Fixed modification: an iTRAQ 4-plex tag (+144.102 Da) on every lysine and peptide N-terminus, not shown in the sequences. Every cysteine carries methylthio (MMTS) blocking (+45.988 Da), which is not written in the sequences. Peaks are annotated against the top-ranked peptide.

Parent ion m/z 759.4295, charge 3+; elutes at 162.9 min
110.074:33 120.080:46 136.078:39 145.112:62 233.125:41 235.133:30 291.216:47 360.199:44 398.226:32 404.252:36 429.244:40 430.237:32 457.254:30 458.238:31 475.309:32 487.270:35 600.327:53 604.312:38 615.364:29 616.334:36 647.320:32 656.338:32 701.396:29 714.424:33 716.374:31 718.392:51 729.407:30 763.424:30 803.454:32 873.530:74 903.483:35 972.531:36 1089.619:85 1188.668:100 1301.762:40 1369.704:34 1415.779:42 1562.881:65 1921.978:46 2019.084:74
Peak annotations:
y6: 873.530
y8: 1089.619
y9: 1188.668
y10: 1301.762
y11: 1415.779
y12: 1562.881
y16: 2019.084
b4: 615.364
b5: 714.424
int. PPYVF: 604.312
imm(F): 120.080
imm(Y): 136.078
Matches:
1. LPPYVFNIVTDLKNQAR 90%
Mods: only the fixed ones
Chemical formula: C100[13C]6H170N26[15N]2O27
Mass error: -11.7 ppm
Explained intensity: 39%
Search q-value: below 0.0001
Neutral mass: 2275.267 Da
Order not shown by the fragments: P2-Y4, T10-D11, L12-R17

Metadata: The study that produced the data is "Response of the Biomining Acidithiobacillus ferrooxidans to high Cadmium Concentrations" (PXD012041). The material is from Acidithiobacillus ferrooxidans ATCC 53993. The sample was digested using trypsin. The mass spectrometer was TripleTOF 5600.